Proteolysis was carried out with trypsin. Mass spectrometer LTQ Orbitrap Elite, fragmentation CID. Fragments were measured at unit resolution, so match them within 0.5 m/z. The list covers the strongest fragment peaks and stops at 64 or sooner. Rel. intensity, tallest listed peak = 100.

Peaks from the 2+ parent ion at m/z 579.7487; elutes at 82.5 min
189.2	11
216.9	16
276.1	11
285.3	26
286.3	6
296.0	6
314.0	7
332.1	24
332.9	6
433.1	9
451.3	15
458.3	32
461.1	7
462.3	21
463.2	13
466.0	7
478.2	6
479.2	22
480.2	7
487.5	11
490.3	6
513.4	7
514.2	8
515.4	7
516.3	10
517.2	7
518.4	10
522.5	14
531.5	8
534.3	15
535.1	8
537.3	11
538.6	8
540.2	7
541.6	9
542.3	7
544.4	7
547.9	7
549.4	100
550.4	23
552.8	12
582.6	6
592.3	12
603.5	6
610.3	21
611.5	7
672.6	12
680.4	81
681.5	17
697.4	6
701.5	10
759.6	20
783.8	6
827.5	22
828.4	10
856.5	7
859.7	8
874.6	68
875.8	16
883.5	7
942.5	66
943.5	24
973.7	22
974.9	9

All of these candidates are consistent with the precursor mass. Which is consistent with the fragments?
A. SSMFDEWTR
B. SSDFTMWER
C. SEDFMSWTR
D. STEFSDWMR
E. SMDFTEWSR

Option C: SEDFMSWTR.

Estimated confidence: 99%
Peak identities: 189.2 [a2]; 276.1 [y2]; 314.0 [b3-H2O]; 332.1 [b3]; 462.3 [y3]; 479.2 [b4]; 480.2 [b4 iso1]; 549.4 [y4]; 550.4 [y4 iso1]; 592.3 [b5-H2O]; 610.3 [b5]; 611.5 [b5 iso1]; 680.4 [y5]; 681.5 [y5 iso1]; 697.4 [b6]; 827.5 [y6]; 828.4 [y6 iso1]; 883.5 [b7]; 942.5 [y7]; 943.5 [y7 iso1]